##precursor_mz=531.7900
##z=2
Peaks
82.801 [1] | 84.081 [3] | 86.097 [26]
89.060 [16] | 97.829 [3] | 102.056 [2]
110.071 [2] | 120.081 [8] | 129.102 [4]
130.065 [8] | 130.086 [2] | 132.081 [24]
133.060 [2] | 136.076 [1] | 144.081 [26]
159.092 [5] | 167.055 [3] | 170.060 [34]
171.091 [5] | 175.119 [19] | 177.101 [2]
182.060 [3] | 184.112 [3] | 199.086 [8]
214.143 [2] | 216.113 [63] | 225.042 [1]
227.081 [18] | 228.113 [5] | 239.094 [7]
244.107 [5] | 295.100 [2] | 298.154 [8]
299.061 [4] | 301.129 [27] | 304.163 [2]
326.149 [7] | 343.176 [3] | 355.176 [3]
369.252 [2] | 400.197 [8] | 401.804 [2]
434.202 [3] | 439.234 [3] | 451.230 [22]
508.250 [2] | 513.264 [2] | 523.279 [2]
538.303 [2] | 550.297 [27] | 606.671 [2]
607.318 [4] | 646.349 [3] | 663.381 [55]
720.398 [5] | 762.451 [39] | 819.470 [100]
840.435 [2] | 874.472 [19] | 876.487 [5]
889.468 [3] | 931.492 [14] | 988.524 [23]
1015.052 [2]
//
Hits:
- [Carbamidomethyl]-WGVLVFER, 0.80
Observed mass: 1061.565 Da
Marked peaks:
| m/z | ion |
|---|---|
| 86.10 | immonium L/I |
| 102.06 | immonium E |
| 120.08 | immonium F |
| 159.09 | immonium W |
| 175.12 | y_1 |
| 216.11 | a_1 |
| 244.11 | b_1 |
| 301.13 | b_2 |
| 304.16 | y_2 |
| 369.25 | int(GVLV) |
| 400.20 | b_3 |
| 434.20 | y_3-NH3 |
| 451.23 | y_3 |
| 523.28 | prec-NH3 2+ |
| 550.30 | y_4 |
| 646.35 | y_5-NH3 |
| 663.38 | y_5 |
| 762.45 | y_6 |
| 819.47 | y_7 |

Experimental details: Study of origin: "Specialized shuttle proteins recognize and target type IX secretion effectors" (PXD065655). The sample was obtained from Flavobacterium johnsoniae. The sample: strain: CJ1827 (streptomycin-resistant derivative of ATCC 17061); material: cell lysate; medium: Casitone Yeast Extract (CYE); extract: anti-GFP co-immunoprecipitation after DSSO cross-linking. For digestion, trypsin was used. Analysis was carried out on Q Exactive Plus. Note that fragments of known charge are reported as if singly charged.